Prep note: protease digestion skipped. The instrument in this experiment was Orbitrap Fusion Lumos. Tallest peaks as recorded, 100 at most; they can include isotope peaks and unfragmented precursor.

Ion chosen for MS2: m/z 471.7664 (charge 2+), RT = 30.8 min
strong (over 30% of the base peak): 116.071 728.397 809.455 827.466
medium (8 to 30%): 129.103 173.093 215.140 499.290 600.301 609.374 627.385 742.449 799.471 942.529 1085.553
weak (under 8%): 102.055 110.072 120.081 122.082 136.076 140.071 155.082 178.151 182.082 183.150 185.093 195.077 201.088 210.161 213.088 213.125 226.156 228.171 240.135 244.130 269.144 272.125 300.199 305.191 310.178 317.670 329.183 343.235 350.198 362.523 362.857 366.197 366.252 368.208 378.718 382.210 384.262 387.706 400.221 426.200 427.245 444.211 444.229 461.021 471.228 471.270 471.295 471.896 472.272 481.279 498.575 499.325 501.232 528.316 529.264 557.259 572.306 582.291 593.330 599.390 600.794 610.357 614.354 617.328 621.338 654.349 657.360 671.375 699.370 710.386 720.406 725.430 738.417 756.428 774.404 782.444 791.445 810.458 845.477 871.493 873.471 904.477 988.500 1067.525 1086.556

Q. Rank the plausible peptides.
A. AEKDGVKVP
Certainty: 99%

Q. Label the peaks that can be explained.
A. 102.055 (imm. E) | 116.071 (y1) | 173.093 (a2) | 201.088 (b2) | 215.140 (y2) | 228.171 (VK internal) | 244.130 (KD internal) | 272.125 (DGV internal) | 329.183 (b3) | 343.235 (y3) | 384.262 (GVKV internal) | 400.221 (KDGV internal) | 426.200 (b4-H2O) | 427.245 (y8-H2O++) | 444.211 (b4) | 499.325 (y5) | 501.232 (b5) | 572.306 (a6) | 582.291 (b6-H2O) | 600.301 (b6) | 614.354 (y6) | 710.386 (b7-H2O) | 728.397 (b7) | 742.449 (y7) | 799.471 (a8) | 809.455 (b8-H2O) | 810.458 (b8-H2O M+1) | 827.466 (b8) | 871.493 (y8) | 942.529 (precursor)

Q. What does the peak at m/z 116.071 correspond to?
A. Assignment for m/z 116.071: y1, i.e. the last residue (P), charge 1+.

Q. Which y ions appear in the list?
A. y1, y2, y3, y5, y6, y7 and y8.

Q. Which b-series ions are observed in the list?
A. b2, b3, b4, b5, b6, b7 and b8.

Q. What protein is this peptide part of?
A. Ubiquitin-conjugating enzyme E2 R2 (UBE2R2, Q712K3), residues 176 to 184.